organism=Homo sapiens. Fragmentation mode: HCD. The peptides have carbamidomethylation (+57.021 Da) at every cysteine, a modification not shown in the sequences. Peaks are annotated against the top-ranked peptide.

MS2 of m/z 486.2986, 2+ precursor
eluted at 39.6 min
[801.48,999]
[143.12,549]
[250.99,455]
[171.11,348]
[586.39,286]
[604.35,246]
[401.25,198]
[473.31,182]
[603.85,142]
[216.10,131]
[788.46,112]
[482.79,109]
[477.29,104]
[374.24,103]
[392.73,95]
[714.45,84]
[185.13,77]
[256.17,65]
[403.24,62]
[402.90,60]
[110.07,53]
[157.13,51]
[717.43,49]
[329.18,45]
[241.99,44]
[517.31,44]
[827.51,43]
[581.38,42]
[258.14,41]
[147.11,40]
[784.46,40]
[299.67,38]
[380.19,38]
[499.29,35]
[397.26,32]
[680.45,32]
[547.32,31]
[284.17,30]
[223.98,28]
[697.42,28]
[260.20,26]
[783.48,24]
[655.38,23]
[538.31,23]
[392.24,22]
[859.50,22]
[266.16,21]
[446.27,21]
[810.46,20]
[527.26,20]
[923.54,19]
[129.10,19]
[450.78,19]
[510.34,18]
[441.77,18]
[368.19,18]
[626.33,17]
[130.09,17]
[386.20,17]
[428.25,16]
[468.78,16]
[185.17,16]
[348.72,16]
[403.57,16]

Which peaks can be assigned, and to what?
147.11 y1 +K, 260.20 y2 +L, 374.24 y3 +N, 473.31 y4 +V, 586.39 y5 +L, 714.45 y6 +Q, 801.48 y7 +S, 401.25 y7^2+, 450.78 y8^2+ +V, 171.11 b2 +AV, 258.14 b3 +S, 386.20 b4 +Q, 499.29 b5 +L, 129.10 y1-H2O, 130.09 y1-NH3, 697.42 y6-NH3, 783.48 y7-H2O, 784.46 y7-NH3, 392.24 y7-H2O^2+, 392.73 y7-NH3^2+, 441.77 y8-H2O^2+, 368.19 b4-H2O, 143.12 a2, 477.29 precursor-H2O^2+, 216.10 int SQ, 329.18 int SQL, 428.25 int VSQL

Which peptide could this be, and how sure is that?
1) AVSQLVNLK (confidence 99%)

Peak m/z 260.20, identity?
m/z 260.20 corresponds to y2, i.e. the last 2 residues (LK), charge 1+.

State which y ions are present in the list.
y1, y2, y3, y4, y5, y6, y7 and y8.

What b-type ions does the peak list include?
b2, b3, b4 and b5.

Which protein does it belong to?
Volume-regulated anion channel subunit LRRC8B (LRRC8B, Q6P9F7), residues 458 to 466.